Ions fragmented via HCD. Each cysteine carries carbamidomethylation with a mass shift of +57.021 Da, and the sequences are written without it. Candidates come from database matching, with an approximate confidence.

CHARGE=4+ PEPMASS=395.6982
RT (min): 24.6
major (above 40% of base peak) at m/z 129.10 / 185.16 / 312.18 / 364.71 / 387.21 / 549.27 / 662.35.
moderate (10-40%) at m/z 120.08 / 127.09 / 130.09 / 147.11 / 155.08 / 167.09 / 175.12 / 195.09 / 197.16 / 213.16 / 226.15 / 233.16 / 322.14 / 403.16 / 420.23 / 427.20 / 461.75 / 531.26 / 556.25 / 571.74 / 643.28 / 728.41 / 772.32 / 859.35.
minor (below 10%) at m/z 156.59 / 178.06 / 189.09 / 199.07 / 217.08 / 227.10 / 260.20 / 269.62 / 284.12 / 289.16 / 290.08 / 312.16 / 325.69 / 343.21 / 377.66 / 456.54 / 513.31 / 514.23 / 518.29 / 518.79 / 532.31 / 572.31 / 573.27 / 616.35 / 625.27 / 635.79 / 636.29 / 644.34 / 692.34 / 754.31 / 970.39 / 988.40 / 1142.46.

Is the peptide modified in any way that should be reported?
None.

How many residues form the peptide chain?
Length: 14 residues.

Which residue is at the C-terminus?
Arginine, written R.

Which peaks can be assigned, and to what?
175.12 y(1) +R
312.18 y(2) +H
156.59 y(2)^2
427.20 y(3) +D
556.25 y(4) +E
643.28 y(5) +S
322.14 y(5)^2
772.32 y(6) +E
859.35 y(7) +S
988.40 y(8) +E
1142.46 y(10) +GP
571.74 y(10)^2
635.79 y(11)^2 +K
456.54 y(12)^3 +P
213.16 b(2) +VL
269.62 y(4)-H2O^2
625.27 y(5)-H2O
754.31 y(6)-H2O
377.66 y(6)-H2O^2
970.39 y(8)-H2O
185.16 a(2)
284.12 internal-GPE
636.29 y(11)^2+i

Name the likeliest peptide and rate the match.
VLPKGPESESEDHR - 99%

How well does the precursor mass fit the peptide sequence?
Against the calculated m/z of 395.6982, the error is -0.1 ppm.

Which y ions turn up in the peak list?
y1, y2, y3, y4, y5, y6, y7, y8, y10, y11 and y12.

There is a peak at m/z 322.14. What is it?
The signal at m/z 322.14 is annotated y(5)^2: the last 5 residues (SEDHR), charge 2+.

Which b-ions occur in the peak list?
b2.